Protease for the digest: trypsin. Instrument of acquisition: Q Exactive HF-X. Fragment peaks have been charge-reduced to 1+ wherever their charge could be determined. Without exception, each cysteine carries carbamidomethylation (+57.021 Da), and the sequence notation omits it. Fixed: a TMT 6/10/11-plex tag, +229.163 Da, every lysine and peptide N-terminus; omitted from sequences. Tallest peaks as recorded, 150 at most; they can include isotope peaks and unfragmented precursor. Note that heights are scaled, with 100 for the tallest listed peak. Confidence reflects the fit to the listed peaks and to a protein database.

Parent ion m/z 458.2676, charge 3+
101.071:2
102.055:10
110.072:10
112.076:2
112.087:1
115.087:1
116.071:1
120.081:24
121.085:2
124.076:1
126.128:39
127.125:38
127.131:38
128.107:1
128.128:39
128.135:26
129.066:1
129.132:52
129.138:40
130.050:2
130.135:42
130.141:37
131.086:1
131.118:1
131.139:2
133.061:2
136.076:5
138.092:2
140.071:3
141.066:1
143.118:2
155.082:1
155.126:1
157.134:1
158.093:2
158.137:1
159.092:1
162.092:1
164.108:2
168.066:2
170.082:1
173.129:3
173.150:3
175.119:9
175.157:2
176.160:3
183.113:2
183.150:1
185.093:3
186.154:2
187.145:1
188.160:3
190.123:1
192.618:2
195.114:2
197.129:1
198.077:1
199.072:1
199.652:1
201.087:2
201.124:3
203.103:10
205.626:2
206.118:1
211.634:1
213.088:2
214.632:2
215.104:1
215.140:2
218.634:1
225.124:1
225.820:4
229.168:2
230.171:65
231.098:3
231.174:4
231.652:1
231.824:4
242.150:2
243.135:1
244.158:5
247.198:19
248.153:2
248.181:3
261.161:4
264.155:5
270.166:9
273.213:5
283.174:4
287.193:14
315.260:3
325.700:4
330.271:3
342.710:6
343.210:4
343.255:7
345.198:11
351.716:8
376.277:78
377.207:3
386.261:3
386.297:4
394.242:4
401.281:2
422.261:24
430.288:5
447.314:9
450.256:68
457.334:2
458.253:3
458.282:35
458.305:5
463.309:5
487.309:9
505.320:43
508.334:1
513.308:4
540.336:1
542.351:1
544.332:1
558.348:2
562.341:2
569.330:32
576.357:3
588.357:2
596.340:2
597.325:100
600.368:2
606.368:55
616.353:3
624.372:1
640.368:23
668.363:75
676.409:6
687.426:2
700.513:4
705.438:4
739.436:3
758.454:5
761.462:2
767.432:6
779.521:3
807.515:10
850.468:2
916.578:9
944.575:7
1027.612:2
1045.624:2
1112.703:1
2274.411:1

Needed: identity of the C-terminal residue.
Lysine, i.e. K.

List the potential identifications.
GYFAVTEK, probability 99%

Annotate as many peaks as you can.
immonium E: 102.055
immonium F: 120.081
immonium F M+1: 121.085
reporter: 126.128
reporter: 127.125
reporter: 127.131
reporter: 128.128
reporter: 128.135
reporter: 129.132
reporter: 129.138
reporter: 130.135
reporter: 130.141
reporter: 131.139
immonium Y: 136.076
internal-VT-CO: 173.129
internal-VT-H2O: 183.113
internal-VT: 201.124
internal-TE-CO: 203.103
internal-TE-H2O: 213.088
whole tag: 230.171
internal-TE: 231.098
whole tag M+1: 231.174
y2-H2O++: 244.158
b1: 287.193
y1: 376.277
a2: 422.261
b2: 450.256
y2-H2O: 487.309
y2: 505.320
a3: 569.330
y3-H2O: 588.357
b3: 597.325
y3: 606.368
a4: 640.368
b4: 668.363
y4-H2O: 687.426
y4: 705.438
a5: 739.436
b5: 767.432
b6-H2O: 850.468